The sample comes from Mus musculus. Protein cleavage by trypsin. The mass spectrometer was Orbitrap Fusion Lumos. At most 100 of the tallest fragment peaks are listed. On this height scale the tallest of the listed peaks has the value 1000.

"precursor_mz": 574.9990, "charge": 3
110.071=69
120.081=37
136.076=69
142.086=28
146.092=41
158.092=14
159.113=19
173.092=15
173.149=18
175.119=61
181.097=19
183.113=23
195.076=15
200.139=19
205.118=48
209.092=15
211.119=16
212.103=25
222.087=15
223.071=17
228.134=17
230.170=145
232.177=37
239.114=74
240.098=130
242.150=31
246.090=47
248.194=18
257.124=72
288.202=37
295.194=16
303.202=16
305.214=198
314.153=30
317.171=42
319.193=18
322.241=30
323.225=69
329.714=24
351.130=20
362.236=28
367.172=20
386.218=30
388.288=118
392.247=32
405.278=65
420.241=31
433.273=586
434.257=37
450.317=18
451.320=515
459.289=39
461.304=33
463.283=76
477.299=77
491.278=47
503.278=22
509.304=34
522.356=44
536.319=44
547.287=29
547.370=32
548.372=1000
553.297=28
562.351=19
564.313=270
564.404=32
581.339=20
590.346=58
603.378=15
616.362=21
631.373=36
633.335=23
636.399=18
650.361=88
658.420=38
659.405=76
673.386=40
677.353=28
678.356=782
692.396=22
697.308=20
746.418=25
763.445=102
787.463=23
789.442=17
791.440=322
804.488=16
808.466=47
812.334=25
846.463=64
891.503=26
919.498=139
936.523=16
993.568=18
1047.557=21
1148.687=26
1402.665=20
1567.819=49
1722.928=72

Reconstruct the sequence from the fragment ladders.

The precursor has m/z 574.9990 and charge 3+, which gives a neutral mass of 1721.975 Da.

y series, C-terminal residue first, counted from water plus a proton (19.018):
y1 451.320: +432.302 = K(+304.21)
y2 548.372: +97.052 = P
y4 804.488: +256.116 = maybe Q + Q
The gap from the last y ion to the whole peptide (MH+) is 918.49, which corresponds to a stretch that the mass alone does not identify

With a proton (1.007) as the starting point, the b ladder from the N-terminus reads:
b1 433.273: +432.266 = Q with the terminal +304.21
b2 564.313: +131.040 = M
b3 678.356: +114.043 = N
b4 791.440: +113.084 = L/I
b5 919.498: +128.058 = Q
b6 1047.557: +128.059 = Q
The gap from the last b ion to the whole peptide (MH+, less water) is 657.41, which corresponds to a stretch that the mass alone does not identify

The complement of y 548.372 lies 128.06 from b 1047.557: Q

For the matched peptide, [TMTpro]-QMNLQQQPK[TMTpro], the calculated mass is 1721.974 Da. The mass differences alone cannot distinguish L from I.

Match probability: 99%
Peak annotations: y1 +K[TMTpro] at 451.320 | y2 +P at 548.372 | y4 +QQ at 804.488 | b1 +[TMTpro]-Q at 433.273 | b2 +M at 564.313 | b3 +N at 678.356 | b4 +L at 791.440 | b5 +Q at 919.498 | b6 +Q at 1047.557 | y3-H2O at 658.420 | y3-NH3 at 659.405 | y4-NH3 at 787.463 | b2-NH3 at 547.287 | a1 at 405.278 | a2 at 536.319 | a3 at 650.361 | a4 at 763.445 | a5 at 891.503 | NL-CO internal at 200.139 | NL internal at 228.134 | LQ internal at 242.150 | MN internal at 246.090 | QQ internal at 257.124 | cleaved tag at 305.214